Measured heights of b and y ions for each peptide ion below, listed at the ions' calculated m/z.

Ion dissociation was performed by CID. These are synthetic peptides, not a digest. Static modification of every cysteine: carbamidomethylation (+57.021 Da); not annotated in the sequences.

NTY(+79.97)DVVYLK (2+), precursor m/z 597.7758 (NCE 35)
216.098 230 b2
260.197 190 y2
261.668 20 y4++
423.260 889 y3
459.128 80 b3
490.230 40 y7++
522.329 370 y4
540.754 919 y8++
574.154 130 b4
621.397 140 y5
673.223 150 b5
736.424 280 y6
772.291 190 b6
935.355 80 b7
979.454 999 y7
1048.439 60 b8
1080.501 20 y8

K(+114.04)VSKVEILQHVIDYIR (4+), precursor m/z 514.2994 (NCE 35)
171.610 30 b2++
175.119 40 y1
186.452 20 b4+++
215.126 30 b3++
219.475 10 b5+++
226.137 30 y3++
262.489 20 b6+++
279.174 40 b4++
283.650 20 y4++
288.203 70 y2
300.183 30 b7+++
305.840 50 y7+++
328.708 220 b5++
337.878 30 b8+++
340.192 60 y5++
342.214 100 b2
348.526 30 y8+++
380.564 40 b9+++
386.221 150 y9+++
389.727 40 y6++
393.229 410 b6++
423.915 200 y10+++
426.251 70 b10+++
429.246 190 b3
449.771 480 b7++
451.266 220 y3
458.256 110 y7++
459.273 100 b11+++
466.930 100 y11+++
496.968 280 b12+++
499.952 539 y12+++
506.313 330 b8++
522.285 100 y8++
535.310 60 b13+++
542.651 20 y13+++
557.341 110 b4
566.293 280 y4
570.343 80 b9++
571.661 40 y14+++
578.827 529 y9++
589.665 20 b14+++
604.684 100 y15+++
627.359 60 b15+++
635.369 969 y10++
638.872 110 b10++
656.409 210 b5
679.377 250 y5
688.406 190 b11++
699.891 999 y11++
744.948 30 b12++
749.425 130 y12++
778.446 90 y6
785.452 130 b6
802.462 40 b13++
813.472 10 y13++
883.994 10 b14++
898.536 20 b7
915.505 60 y7

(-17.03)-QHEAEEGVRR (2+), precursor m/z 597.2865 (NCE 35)
175.119 160 y1
249.098 719 b2
308.680 80 y5++
331.220 100 y2
373.201 20 y6++
378.141 799 b3
408.720 999 y7++
430.288 10 y3
449.178 609 b4
473.241 130 y8++
487.310 470 y4
510.231 70 b9++
541.771 10 y9++
578.221 649 b5
616.353 330 y5
707.263 390 b6
745.395 60 y6
764.285 140 b7
816.432 170 y7
863.353 70 b8
945.475 20 y8
1019.454 490 b9

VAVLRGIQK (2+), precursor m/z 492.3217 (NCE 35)
147.113 120 y1
171.113 230 b2
270.181 160 b3
275.171 100 y2
298.698 30 b6++
355.240 60 b7++
357.735 70 y6++
383.265 30 b4
388.255 40 y3
407.269 859 y7++
419.269 60 b8++
442.787 819 y8++
445.277 210 y4
539.366 250 b5
596.388 50 b6
601.378 240 y5
709.472 669 b7
714.462 420 y6
813.531 470 y7
837.531 999 b8
884.568 90 y8

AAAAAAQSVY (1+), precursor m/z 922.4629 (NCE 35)
285.156 20 b4
356.193 60 b5
368.182 30 y3
427.230 100 b6
496.240 110 y4
555.289 230 b7
567.277 50 y5
638.314 20 y6
642.321 210 b8
709.352 20 y7
741.389 999 b9
780.389 30 y8

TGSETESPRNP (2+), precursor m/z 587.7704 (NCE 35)
230.114 10 y2
246.108 10 b3
375.151 110 b4
386.215 60 y3
400.698 20 y7++
465.220 20 y8++
473.217 30 b9++
476.199 40 b5
483.267 679 y4
508.736 70 y9++
530.239 260 b10++
570.299 999 y5
605.241 130 b6
692.273 110 b7
699.342 260 y6
800.390 270 y7
929.432 40 y8
945.427 50 b9
1016.464 30 y9
1059.470 130 b10
1073.486 10 y10

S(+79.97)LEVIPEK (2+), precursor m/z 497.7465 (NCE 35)
147.113 30 y1
243.650 50 y4++
276.155 20 y2
281.090 160 b2
357.705 30 y6++
373.208 999 y3
410.132 290 b3
414.247 20 y7++
486.292 539 y4
509.201 150 b4
585.361 370 y5
622.285 549 b5
714.403 240 y6
719.338 10 b6
848.380 50 b7

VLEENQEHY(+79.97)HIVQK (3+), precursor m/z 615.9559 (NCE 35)
213.160 80 b2
275.171 10 y2
342.202 20 b3
374.240 20 y3
471.245 40 b4
487.324 40 y4
502.739 50 y7++
567.261 40 y8++
585.288 80 b5
631.290 10 y9++
680.272 30 b10++
688.311 70 y10++
736.814 30 b11++
752.833 150 y11++
786.348 90 b12++
817.354 999 y12++
842.389 30 b7
850.377 70 b13++
867.412 10 y6
873.896 390 y13++

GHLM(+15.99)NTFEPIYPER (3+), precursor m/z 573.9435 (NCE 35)
282.642 20 y4++
335.652 30 b6++
387.711 999 y6++
401.214 200 y3
409.187 110 b7++
452.232 90 y7++
455.207 20 b4
473.708 380 b8++
522.234 70 b9++
525.766 30 y8++
564.278 350 y4
660.308 190 b11++
670.298 70 b6
677.362 50 y5
774.414 649 y6
817.366 130 b7
903.457 110 y7
946.409 509 b8
1050.526 10 y8

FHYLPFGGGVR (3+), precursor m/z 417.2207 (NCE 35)
175.119 20 y1
194.619 50 y4++
223.130 290 y5++
274.187 30 y2
329.671 320 b5++
331.209 170 y3
345.190 190 y7++
388.230 260 y4
401.732 30 y8++
403.205 769 b6++
431.716 240 b7++
445.252 999 y5
448.198 10 b3
460.227 170 b8++
488.737 20 b9++
538.272 40 b10++
561.282 160 b4
592.320 100 y6
658.335 180 b5
805.403 160 b6
862.425 10 b7

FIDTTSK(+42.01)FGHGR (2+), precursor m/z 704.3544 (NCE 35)
232.140 100 y2
261.160 90 b2
369.199 170 y3
372.201 10 y6++
376.187 110 b3
415.717 40 y7++
426.221 460 y4
466.241 50 y8++
477.234 70 b4
516.765 450 y9++
573.289 649 y5
574.278 999 y10++
578.282 110 b5
617.299 10 b11++
630.820 140 y11++
665.314 50 b6
743.395 250 y6
830.427 689 y7
835.420 60 b7
931.474 430 y8
982.488 70 b8
1032.522 290 y9
1039.510 30 b9
1147.549 599 y10
1176.568 240 b10
1233.590 80 b11
1260.633 60 y11